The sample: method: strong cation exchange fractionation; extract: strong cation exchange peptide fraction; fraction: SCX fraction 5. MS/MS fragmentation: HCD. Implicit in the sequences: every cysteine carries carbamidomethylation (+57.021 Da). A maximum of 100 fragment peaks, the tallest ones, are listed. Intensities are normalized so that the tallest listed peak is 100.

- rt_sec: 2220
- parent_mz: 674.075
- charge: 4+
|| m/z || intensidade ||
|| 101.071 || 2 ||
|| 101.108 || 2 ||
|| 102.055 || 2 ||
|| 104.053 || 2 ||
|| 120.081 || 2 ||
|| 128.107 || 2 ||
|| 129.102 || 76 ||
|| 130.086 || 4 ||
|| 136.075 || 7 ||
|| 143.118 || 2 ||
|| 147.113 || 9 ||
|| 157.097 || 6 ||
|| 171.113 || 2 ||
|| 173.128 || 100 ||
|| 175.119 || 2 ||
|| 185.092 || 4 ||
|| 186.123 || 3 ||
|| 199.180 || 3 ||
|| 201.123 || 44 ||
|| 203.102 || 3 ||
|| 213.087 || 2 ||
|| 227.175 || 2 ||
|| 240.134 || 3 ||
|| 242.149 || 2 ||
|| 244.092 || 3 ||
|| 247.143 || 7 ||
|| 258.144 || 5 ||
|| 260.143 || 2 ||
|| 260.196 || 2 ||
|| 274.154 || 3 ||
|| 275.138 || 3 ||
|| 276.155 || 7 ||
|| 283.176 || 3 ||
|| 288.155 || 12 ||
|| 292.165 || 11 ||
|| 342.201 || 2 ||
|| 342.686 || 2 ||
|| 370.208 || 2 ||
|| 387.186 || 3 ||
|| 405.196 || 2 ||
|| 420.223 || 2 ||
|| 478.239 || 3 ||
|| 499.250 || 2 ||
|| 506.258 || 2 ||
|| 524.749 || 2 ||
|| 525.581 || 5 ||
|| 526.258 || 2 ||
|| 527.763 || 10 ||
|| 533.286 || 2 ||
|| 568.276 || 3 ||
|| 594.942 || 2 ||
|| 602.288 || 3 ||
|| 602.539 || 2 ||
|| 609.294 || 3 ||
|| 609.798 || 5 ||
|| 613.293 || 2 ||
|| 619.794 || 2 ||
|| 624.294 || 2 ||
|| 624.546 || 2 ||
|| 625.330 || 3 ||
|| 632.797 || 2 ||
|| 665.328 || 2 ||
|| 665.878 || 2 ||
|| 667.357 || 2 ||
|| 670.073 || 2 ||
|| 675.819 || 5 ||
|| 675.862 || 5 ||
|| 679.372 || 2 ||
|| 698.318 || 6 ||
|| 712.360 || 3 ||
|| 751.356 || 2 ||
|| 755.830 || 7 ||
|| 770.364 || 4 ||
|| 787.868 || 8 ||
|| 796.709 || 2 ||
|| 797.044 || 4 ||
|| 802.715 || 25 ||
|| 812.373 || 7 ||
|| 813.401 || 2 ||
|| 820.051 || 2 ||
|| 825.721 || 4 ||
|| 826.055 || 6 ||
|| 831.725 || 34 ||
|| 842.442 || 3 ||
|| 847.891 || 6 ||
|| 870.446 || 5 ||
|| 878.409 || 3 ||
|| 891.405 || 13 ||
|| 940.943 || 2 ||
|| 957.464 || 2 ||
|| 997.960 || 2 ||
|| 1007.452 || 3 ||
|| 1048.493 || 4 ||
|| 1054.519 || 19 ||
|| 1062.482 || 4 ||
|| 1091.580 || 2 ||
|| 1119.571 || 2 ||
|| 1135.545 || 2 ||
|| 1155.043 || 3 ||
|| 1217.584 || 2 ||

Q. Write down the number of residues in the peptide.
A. 24 residues long.

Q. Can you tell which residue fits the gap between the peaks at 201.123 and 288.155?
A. Between the peaks lies a gap of 87.032, matching serine (S), for which the residue mass is 87.032.

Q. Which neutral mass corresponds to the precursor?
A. Taking the proton mass 1.00728 off the m/z and then multiplying by 4 gives 2692.271 Da.

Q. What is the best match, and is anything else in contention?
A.
- SLSPGKENVSALDMEKESEEKEEK	99%

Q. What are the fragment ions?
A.
147.11,y1
276.16,y2
405.20,y3
203.10,y3 2+
533.29,y4
878.41,y7
1007.45,y8
1135.55,y9
568.28,y9 2+
632.80,y10 2+
698.32,y11 2+
755.83,y12 2+
812.37,y13 2+
847.89,y14 2+
891.41,y15 2+
940.94,y16 2+
997.96,y17 2+
1062.48,y18 2+
751.36,y19 3+
1155.04,y20 2+
770.36,y20 3+
802.72,y21 3+
602.29,y21 4+
831.73,y22 3+
201.12,b2
288.16,b3
813.40,b8
129.10,y1-H2O
130.09,y1-NH3
258.14,y2-H2O
387.19,y3-H2O
173.13,a2
157.10,internal SP-CO
185.09,internal SP
186.12,internal GK
244.09,internal EN
283.18,internal PGK
370.21,internal SPGK
526.26,internal PGKEN
625.33,internal PGKENV
101.11,immonium K
102.06,immonium E
104.05,immonium M
602.54,y21 4+ iso1